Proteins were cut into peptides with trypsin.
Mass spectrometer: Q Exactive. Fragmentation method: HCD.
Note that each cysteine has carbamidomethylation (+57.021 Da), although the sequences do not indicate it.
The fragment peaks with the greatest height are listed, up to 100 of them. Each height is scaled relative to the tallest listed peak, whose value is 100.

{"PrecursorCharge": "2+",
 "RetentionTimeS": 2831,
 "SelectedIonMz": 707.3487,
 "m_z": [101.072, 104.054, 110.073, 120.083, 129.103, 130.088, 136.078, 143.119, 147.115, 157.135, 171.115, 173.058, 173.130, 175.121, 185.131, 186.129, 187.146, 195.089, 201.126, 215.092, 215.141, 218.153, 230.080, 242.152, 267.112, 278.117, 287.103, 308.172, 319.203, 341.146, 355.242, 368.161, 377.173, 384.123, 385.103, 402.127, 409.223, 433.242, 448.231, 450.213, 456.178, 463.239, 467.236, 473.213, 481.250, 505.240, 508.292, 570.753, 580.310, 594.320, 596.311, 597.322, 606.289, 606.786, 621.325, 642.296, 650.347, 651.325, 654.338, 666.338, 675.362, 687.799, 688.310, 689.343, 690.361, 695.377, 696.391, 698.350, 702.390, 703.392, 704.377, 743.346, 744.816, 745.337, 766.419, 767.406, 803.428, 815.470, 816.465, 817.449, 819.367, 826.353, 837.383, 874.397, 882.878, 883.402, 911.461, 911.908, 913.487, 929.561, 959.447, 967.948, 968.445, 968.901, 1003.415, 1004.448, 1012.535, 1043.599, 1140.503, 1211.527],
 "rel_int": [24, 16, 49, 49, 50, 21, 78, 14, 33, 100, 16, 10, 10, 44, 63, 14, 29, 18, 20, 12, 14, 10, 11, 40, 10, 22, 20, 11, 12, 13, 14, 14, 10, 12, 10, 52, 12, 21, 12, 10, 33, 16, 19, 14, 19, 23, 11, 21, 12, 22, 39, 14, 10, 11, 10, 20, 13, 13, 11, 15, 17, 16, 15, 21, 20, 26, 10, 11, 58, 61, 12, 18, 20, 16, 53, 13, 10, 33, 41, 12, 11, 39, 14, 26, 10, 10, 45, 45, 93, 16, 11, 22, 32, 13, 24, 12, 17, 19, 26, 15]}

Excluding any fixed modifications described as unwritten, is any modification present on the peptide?
Negative.

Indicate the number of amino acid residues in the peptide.
Length: 13 residues.

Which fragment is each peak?
y1+ = 147.12; y3+ = 319.20; y4+ = 433.24; y5+ = 596.31; y6+ = 695.38; y7+ = 766.42; y8+ = 913.49; y9+ = 1012.54; y11++ = 621.33; b2+ = 173.06; b3+ = 287.10; b4+ = 402.13; y1-H2O+ = 129.10; y1-NH3+ = 130.09; y8-H2O++ = 448.23; b4-H2O+ = 384.12; b4-NH3+ = 385.10; precursor-H2O++ = 698.35; internal FAVY = 481.25; immonium F = 120.08; immonium Y = 136.08

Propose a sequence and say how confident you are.
1. DGNDVFAVYNATK (prob. 98%)